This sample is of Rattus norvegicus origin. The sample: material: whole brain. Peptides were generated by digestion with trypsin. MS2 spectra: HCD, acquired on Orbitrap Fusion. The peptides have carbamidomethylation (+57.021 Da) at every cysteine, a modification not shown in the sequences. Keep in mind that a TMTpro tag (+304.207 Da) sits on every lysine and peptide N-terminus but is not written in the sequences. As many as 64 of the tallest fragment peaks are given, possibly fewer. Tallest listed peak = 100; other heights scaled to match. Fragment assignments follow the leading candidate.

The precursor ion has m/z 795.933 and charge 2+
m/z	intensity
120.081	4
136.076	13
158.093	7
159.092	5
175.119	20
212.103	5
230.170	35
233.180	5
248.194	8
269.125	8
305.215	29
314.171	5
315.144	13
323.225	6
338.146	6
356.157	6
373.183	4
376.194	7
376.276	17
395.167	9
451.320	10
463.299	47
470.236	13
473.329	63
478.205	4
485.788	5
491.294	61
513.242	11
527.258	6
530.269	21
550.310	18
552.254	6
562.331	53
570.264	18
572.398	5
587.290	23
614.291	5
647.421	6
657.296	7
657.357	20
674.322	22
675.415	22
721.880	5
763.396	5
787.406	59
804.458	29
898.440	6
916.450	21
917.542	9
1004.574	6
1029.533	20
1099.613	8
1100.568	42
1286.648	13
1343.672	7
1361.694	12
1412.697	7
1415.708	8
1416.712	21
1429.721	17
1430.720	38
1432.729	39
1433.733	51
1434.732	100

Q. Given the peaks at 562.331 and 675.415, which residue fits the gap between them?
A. Delta = 113.084; match: leucine or isoleucine (L/I) (residue mass 113.084).

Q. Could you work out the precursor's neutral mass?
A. A neutral mass of 1589.851 Da follows from (m/z − 1.00728) × 2.

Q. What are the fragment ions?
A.
491.294 b1
787.406 y9
562.331 b2
463.299 a1
1100.568 y12
804.458 b4
305.215 whole tag
587.290 y7
674.322 y8
675.415 b3
916.450 y10
530.269 y6
1029.533 y11
175.119 y1
570.264 y7-NH3
513.242 y6-NH3
917.542 b5
269.125 int GPGG
376.194 y4
158.093 y1-NH3
657.296 y8-NH3
898.440 y10-H2O
1004.574 b6
356.157 int PGGGS
647.421 a3
212.103 int GPG
314.171 int AIE
159.092 imm(W)

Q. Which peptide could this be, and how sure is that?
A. WAIELSGPGGGSR (0.99)

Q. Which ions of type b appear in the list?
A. b1, b2, b3, b4, b5 and b6.

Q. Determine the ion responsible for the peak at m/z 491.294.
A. You are looking at b1 at m/z 491.294, which corresponds to the first residue (W), charge 1+.